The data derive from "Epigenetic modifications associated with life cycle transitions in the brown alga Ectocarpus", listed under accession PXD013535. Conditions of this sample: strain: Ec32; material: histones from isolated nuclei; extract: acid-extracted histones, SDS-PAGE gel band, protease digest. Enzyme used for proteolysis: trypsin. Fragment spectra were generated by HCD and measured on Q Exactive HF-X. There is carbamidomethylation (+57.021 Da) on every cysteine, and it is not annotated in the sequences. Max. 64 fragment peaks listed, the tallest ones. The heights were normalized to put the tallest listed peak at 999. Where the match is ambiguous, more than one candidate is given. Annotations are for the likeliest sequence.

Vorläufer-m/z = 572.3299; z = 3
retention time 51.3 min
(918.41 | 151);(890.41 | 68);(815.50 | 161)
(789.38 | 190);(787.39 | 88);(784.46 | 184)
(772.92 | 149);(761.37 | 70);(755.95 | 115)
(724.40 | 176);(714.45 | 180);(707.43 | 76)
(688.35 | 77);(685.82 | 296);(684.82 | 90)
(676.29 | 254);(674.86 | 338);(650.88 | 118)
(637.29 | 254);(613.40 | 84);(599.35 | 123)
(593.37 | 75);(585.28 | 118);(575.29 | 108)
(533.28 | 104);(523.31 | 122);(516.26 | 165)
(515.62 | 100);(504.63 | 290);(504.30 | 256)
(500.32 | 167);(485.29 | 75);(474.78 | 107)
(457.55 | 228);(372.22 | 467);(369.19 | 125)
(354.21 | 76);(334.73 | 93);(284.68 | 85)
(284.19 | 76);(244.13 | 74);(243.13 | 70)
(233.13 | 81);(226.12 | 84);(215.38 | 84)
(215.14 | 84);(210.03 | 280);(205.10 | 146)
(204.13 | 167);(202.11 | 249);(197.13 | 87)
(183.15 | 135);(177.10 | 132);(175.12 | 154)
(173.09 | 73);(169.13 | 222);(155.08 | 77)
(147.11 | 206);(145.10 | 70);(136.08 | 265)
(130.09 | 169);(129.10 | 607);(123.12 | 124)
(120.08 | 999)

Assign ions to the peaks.
120.08 = imm. F | 129.10 = y(1)-18 | 372.22 = y(4) | 504.63 = y(14)(3+) M+1 | 504.30 = y(14)(3+) | 147.11 = y(1) | 784.46 = y(15)(2+) | 714.45 = y(7) | 130.09 = y(1)-17 | 500.32 = y(5) | 815.50 = y(8) | 205.10 = b(2) | 177.10 = a(2) | 523.31 = y(15)(3+) | 650.88 = y(12)(2+) | 755.95 = y(14)(2+) | 787.39 = b(7) | 613.40 = y(6) | 226.12 = internal PGA | 707.43 = y(13)(2+) | 354.21 = y(4)-18 | 593.37 = y(11)(2+)

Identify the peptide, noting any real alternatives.
#1 FGPLDKELTTIKPGAK	0.99